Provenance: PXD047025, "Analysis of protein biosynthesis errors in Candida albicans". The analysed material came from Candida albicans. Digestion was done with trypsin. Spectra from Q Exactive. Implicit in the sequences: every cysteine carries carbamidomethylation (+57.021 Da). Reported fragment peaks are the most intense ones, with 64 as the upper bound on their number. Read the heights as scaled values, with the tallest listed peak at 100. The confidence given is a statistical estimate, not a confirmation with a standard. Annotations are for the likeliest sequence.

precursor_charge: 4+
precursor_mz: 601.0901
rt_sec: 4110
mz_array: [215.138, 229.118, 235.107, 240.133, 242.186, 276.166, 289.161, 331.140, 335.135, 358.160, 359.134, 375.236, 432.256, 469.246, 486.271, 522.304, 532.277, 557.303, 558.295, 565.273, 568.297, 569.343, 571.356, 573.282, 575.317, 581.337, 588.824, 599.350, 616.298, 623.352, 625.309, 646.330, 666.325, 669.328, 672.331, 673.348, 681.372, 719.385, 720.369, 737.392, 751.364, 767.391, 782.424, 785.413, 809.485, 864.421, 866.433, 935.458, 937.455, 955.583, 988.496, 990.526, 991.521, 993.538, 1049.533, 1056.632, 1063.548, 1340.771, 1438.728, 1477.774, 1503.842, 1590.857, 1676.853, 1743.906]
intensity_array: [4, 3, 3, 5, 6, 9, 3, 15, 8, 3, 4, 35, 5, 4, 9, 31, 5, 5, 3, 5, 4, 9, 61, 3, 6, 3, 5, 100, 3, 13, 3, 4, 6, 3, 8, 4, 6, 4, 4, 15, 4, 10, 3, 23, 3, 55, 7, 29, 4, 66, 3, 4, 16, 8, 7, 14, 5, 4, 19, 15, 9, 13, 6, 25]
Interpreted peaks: 558.295: b5, 672.331: b6, 673.348: b12++, 785.413: b7, 955.583: y8, 1056.632: y9, 1340.771: y12, 1503.842: y13
Interpretation: DNTKVNLIYGNLTPEDILLKK - 90%
Modified residues: none; Molecular formula: C108H181N27O34; Theoretical neutral mass: 2400.3264 Da; Mass error: +2.0 ppm; Intensity explained: 17%; Bonds covered: 7 of 20; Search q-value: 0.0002; From protein: NADH-cytochrome b5 reductase 2 (MCR1, Q59M70); Position in protein: 187-207; Taxon: Candida albicans; Stretches of unproven order: D1-V5, G10-L12, P14-K21